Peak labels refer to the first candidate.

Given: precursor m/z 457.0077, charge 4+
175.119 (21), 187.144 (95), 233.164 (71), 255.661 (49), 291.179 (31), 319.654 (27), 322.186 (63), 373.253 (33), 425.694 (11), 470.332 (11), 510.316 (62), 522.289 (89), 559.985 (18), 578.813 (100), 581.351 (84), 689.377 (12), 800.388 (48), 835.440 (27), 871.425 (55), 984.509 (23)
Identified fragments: {"y(1)": 175.119, "y(3)": 373.253, "y(4)": 510.316, "y(4)²⁺": 255.661, "y(5)": 581.351, "y(5)²⁺": 291.179, "y(14)³⁺": 522.289, "y(15)³⁺": 559.985, "a(2)": 233.164, "internal-IAH": 322.186}
Ranking:
1. FLANIRETDAIAHVVR (confidence 90%)
Monoisotopic mass: 1824.0006 Da
Mass error: +0.6 ppm
Share of listed intensity explained: 56%
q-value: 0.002
Species: Pseudomonas putida
Precursor neutral mass: 1824.002 Da
Residues whose order the peaks leave open: A3-I11

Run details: Biological source: Pseudomonas putida KT2440. Sample conditions: strain: PaW85 (KT2440 isogenic); material: whole cells; genotype: truA deletion; medium: M9 glucose + casamino acids; time: mid-log phase. Digestion protease: trypsin. For these measurements the instrument was LTQ Orbitrap XL.